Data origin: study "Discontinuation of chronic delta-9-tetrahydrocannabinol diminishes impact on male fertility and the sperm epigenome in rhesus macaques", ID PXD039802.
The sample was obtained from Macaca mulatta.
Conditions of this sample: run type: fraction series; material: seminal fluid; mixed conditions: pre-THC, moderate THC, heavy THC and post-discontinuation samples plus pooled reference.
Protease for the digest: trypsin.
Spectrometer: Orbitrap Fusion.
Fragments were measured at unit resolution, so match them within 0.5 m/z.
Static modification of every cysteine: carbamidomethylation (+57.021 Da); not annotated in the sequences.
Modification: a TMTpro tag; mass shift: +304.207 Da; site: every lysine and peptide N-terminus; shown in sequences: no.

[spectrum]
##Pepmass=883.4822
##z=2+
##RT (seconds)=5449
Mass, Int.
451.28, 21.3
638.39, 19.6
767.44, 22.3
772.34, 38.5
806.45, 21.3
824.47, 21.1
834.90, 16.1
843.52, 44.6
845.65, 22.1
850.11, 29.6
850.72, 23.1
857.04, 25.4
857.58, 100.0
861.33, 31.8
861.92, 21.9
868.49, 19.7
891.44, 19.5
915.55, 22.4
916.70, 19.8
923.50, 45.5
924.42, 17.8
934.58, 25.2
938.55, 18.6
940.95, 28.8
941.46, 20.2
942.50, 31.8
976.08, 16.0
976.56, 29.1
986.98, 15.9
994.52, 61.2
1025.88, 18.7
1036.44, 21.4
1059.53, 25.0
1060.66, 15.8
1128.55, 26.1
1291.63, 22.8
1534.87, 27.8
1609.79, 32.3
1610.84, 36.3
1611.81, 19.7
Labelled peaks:
- y7, 772.34
- y8 +A, 843.52
- y9 +V, 942.50
- y10 +W, 1128.55
- y11 +Y, 1291.63
- b3 +GLY, 638.39
- b4 +W, 824.47
- b5 +V, 923.50
- b6 +A, 994.52
- b11, 1534.87
- b4-H2O, 806.45
- b6-H2O, 976.56
Matches: {"GLYWVAPLNTDGR": "confident"}
Chemical formula: C75[13C]7H125N19[15N]2O22
Backbone bonds with an ion: 6 of 12
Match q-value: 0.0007
Protein: Olfactomedin 4 (OLFM4, F7H4W7)
Residues: 288-300
Species: Macaca mulatta
Measured neutral mass: 1764.950 Da